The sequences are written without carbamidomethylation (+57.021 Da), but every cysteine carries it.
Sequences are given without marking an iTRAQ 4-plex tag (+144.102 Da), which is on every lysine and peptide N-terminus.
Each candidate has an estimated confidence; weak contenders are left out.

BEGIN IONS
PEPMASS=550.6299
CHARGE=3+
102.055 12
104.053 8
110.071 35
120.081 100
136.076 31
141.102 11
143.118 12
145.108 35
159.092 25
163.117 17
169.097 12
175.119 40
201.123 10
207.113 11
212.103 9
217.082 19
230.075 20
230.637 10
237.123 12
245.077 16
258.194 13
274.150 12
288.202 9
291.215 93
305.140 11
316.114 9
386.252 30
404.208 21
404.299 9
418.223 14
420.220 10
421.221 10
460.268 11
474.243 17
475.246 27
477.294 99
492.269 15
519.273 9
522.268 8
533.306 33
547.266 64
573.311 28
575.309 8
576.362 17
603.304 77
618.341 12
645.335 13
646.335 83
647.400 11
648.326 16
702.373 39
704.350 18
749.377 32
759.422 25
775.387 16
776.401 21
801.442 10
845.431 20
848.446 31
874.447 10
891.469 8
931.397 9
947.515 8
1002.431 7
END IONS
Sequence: ICEVIN[Deamidated]EAVWK
Match confidence: 98%
Other candidates: none
Calculated monoisotopic mass: 1648.8738 Da; Matched intensity: 38%; Bond coverage: 10 of 10; Protein match: Tripeptidyl-peptidase 2 (Tpp2, Q64514); Location: 341-351; Protein's organism: Mus musculus; Measured neutral mass: 1648.868 Da
Annotation:
102.055	Imm-E
145.108	cleaved tag
159.092	Imm-W
230.637	y2-NH3 2+
258.194	b1
291.215	y1
316.114	int N[Deamidated]EA
418.223	b2
460.268	y2-NH3
477.294	y2
519.273	a3
547.266	b3
576.362	y3
618.341	a4
646.335	b4
647.400	y4
759.422	b5
874.447	b6
891.469	y6

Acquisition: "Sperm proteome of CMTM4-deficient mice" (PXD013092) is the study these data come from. Material from Mus musculus was analysed. Proteolytic enzyme: trypsin. Source instrument: Q Exactive.